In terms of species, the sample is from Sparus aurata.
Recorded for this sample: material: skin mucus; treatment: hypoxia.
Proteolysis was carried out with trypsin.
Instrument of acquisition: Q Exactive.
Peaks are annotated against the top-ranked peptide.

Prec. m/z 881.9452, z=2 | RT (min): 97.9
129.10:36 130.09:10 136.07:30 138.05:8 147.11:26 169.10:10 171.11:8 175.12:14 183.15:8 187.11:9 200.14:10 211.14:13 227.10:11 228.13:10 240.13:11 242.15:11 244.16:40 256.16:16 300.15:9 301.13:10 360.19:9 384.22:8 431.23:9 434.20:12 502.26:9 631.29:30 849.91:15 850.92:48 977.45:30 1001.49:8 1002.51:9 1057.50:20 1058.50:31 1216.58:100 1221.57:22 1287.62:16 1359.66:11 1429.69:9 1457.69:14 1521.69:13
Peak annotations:
immonium Y 136.07
y1 175.12
int. AAP 240.13
int. GIA 242.15
int. IAA 256.16
y9 977.45
y12 1216.58
y13 1287.62
y15 1429.69
Leading candidate: YGIAAAPAAPQMFGNAGR (prob. 0.90)
Calculated monoisotopic mass: 1761.8621 Da
Explained intensity: 33%
Cleavages seen: 5 of 17
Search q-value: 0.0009
Source protein: Sterol carrier protein 2 (SCP2, A0A671V0N2)